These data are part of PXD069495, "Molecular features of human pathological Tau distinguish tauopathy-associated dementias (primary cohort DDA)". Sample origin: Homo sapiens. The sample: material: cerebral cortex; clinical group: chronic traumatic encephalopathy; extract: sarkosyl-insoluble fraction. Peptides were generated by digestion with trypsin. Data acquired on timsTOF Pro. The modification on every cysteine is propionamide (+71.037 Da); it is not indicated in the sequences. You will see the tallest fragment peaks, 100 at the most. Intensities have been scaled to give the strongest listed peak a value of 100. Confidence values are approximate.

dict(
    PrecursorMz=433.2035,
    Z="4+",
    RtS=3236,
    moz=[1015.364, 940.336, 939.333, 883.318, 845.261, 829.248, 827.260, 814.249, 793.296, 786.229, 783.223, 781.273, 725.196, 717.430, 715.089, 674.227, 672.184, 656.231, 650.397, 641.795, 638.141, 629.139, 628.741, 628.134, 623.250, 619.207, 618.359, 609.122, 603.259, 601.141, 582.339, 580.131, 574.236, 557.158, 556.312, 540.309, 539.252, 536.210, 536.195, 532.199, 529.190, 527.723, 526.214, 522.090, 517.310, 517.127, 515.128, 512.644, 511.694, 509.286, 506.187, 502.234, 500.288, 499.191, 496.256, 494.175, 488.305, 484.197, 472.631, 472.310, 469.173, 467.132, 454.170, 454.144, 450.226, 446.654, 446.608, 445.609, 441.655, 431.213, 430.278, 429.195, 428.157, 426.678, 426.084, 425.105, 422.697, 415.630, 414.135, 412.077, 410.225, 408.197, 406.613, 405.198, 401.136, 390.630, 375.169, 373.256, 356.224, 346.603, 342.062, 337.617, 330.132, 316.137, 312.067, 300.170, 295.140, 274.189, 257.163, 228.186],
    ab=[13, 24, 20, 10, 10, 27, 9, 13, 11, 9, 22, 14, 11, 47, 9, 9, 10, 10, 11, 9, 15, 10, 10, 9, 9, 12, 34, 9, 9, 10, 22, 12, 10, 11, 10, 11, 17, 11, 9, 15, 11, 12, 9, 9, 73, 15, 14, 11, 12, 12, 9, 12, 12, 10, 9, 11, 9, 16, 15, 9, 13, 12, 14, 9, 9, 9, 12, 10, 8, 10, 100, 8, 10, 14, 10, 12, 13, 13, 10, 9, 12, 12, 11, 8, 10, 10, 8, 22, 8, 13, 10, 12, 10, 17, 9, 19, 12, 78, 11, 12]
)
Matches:
1) CPDGYTM[+15.9949]ITSGSVGVR	low
Neutral mass: 1728.785 Da
Annotation:
y2-NH3	257.163
y2	274.189
y4	430.278
y5-NH3	500.288
y5	517.310
y6-H2O	556.312